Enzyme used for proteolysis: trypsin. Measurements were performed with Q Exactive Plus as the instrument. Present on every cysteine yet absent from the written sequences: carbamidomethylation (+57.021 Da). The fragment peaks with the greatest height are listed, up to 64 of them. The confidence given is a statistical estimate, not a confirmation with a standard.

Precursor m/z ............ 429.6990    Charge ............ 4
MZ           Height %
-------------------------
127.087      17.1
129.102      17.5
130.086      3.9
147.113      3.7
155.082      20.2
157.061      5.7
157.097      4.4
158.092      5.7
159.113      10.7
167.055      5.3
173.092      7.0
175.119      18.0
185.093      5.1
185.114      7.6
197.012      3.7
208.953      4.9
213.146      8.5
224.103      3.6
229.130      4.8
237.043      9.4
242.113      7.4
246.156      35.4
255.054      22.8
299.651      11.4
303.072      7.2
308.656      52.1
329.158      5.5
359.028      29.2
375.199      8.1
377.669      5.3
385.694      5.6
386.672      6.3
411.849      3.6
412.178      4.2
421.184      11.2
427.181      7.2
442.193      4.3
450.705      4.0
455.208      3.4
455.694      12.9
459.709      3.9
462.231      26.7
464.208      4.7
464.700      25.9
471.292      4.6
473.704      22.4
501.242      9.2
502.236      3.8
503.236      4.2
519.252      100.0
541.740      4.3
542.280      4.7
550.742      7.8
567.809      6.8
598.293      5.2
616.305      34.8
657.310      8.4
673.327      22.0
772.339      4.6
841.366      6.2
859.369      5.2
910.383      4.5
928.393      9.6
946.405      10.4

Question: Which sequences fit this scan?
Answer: {"GPHHLDN[Deamidated]SSPGPGSEAR": "high, 99%"}

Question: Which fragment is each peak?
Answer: {"a2": 127.087, "b2": 155.082, "int. SP-28": 157.097, "y1-17": 158.092, "y1": 175.119, "int. SP": 185.093, "int. SPG-18": 224.103, "y2-17": 229.130, "int. SPG": 242.113, "y2": 246.156, "y6-18^2": 299.651, "y6^2": 308.656, "b6^2": 329.158, "y3": 375.199, "b7-18^2": 377.669, "y8^2": 385.694, "b7^2": 386.672, "b8-18^2": 421.184, "int. PGSEA": 442.193, "y4": 462.231, "y10-17^2": 464.208, "b9-18^2": 464.700, "b9^2": 473.704, "y5-18": 501.242, "int. HHLD": 503.236, "y5": 519.252, "b11-18^2": 541.740, "b5": 542.280, "b11^2": 550.742, "y6-18": 598.293, "y6": 616.305, "b6": 657.310, "y7": 673.327, "b7": 772.339, "b8-18": 841.366, "b8": 859.369, "b9-18": 928.393, "b9": 946.405}

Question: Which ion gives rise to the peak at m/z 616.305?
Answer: The peak at m/z 616.305 belongs to y6, i.e. the last 6 residues (PGSEAR), charge 1+.

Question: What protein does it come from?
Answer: Ataxin-2-like protein (Atxn2l, Q7TQH0), residues 381 to 397.

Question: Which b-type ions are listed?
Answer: b2, b5, b6, b7, b8, b9 and b11.